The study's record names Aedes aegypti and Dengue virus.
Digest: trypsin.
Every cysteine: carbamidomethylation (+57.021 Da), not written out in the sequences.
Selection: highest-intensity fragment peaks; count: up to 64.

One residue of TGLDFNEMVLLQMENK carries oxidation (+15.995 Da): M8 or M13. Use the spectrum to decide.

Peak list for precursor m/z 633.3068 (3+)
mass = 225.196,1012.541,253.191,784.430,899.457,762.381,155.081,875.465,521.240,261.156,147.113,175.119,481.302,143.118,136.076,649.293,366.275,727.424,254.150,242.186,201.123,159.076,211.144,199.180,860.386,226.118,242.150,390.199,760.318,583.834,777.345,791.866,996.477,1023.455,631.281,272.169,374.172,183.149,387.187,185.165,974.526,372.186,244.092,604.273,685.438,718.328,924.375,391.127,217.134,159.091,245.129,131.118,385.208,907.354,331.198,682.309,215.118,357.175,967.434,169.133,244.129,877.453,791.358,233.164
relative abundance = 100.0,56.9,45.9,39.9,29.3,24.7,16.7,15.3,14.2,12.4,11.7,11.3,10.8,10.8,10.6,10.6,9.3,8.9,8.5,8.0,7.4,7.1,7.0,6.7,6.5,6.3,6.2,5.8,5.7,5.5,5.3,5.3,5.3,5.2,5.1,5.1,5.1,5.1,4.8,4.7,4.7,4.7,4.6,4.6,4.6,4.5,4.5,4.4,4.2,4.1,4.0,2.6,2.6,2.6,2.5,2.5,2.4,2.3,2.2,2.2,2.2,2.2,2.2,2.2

TGLDFNEM[Oxidation]VLLQMENK, modified at M8. When tested against y4 at 521.240, y6 at 762.381 and y7 at 875.465, the placement at M8 holds and the placement at M13 does not.

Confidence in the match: 99%
Peak assignments:
y6: 762.381
y7: 875.465
y4: 521.240
y2: 261.156
y1: 147.113
y5: 649.293
b3-H2O: 254.150
b2: 159.076
y3: 390.199
b7-NH3: 760.318
b7: 777.345
b9: 1023.455
b4: 387.187
y8: 974.526
y3-H2O: 372.186
b8: 924.375
int(NEM[Oxidation]): 391.127
b8-NH3: 907.354
y2-NH3: 244.129